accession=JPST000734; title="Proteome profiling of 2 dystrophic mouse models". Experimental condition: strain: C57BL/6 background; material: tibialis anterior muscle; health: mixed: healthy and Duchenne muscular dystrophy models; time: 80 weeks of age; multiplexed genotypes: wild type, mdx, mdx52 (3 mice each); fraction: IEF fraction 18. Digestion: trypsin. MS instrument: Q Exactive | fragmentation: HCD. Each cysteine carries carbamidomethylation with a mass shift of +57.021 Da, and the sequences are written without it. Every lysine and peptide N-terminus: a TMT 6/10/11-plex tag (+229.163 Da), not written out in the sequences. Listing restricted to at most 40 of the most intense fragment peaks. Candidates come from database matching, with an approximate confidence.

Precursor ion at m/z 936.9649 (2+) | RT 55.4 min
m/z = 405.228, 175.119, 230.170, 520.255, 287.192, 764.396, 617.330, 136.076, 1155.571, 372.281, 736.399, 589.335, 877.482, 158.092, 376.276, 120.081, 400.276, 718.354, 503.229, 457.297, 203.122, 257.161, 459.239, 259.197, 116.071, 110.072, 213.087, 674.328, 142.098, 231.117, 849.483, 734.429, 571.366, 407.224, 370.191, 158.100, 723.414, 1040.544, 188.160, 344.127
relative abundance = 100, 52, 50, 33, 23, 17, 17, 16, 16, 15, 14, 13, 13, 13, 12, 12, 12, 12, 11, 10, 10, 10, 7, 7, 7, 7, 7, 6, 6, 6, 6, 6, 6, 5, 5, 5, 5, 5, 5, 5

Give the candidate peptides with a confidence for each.
GLGCFLYDTPDMVR, probability 99%

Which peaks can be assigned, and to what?
120.08 = immonium F | 136.08 = immonium Y | 158.09 = y1-NH3 | 175.12 = y1 | 203.12 = internal MV-CO | 213.09 = internal PD | 230.17 = cleaved tag | 231.12 = internal MV | 257.16 = y2-NH3 | 259.20 = a1 | 287.19 = b1 | 344.13 = internal PDM | 372.28 = a2 | 400.28 = b2 | 405.23 = y3 | 457.30 = b3 | 503.23 = y4-NH3 | 520.26 = y4 | 589.34 = a4 | 617.33 = b4 | 718.35 = y6 | 736.40 = a5 | 764.40 = b5 | 849.48 = a6 | 877.48 = b6 | 1040.54 = b7 | 1155.57 = b8

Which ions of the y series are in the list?
y1, y3, y4 and y6.

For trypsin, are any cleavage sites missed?
No missed sites.

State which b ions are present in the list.
b1, b2, b3, b4, b5, b6, b7 and b8.